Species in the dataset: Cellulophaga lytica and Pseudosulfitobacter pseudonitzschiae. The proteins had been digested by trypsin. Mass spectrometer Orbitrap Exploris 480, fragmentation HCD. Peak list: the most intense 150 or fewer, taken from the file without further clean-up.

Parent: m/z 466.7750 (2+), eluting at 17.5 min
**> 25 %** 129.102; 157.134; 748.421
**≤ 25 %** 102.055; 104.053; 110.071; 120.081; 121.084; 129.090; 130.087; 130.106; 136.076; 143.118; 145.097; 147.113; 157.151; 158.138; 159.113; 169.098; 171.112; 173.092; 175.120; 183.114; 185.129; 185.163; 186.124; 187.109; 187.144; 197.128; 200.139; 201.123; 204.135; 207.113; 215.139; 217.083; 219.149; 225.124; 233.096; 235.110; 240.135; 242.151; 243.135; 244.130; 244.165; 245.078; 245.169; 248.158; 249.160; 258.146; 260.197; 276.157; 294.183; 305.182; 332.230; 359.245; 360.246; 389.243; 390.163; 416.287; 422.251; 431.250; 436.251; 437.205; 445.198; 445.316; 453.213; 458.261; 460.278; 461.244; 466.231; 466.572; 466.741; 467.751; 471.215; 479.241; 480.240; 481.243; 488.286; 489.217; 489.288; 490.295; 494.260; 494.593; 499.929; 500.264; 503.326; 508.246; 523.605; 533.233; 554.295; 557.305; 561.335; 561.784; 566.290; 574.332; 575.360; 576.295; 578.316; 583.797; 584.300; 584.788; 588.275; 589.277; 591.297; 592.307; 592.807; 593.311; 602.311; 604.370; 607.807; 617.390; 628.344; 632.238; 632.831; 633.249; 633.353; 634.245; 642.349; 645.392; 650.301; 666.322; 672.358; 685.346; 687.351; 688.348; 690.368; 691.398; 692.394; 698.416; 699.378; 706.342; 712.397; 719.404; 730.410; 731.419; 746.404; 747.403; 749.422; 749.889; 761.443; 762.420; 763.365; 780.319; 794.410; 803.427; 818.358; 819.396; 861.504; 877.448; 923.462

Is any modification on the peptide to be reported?
No, none.

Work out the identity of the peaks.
[(147.11, "y1 +K"), (260.20, "y2 +L"), (416.29, "y4 +GV"), (503.33, "y5 +S"), (604.37, "y6 +T"), (691.40, "y7 +S"), (748.42, "y8 +G"), (861.50, "y9 +L"), (431.25, "y9 2+"), (185.13, "b2 +AL"), (242.15, "b3 +G"), (129.10, "y1-H2O"), (130.09, "y1-NH3"), (730.41, "y8-H2O"), (422.25, "y9-H2O 2+"), (157.13, "a2"), (458.26, "p-NH3 2+"), (143.12, "int. LG-CO"), (171.11, "int. LG"), (240.14, "int. LGS-H2O"), (244.13, "int. SGV"), (258.15, "int. LGS"), (130.11, "y1-H2O iso1"), (158.14, "a2 iso1"), (731.42, "y8-H2O iso1"), (749.42, "y8 iso1")]

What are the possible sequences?
  ALGSTSGVLK | 0.99

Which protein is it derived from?
TonB-dependent receptor plug (Celly_1371, F0RHT4, Cellulophaga lytica), residues 928 to 937.

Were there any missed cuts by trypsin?
Zero missed sites.

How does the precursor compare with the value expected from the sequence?
The m/z calculates to 466.7742, so the error is +1.7 ppm.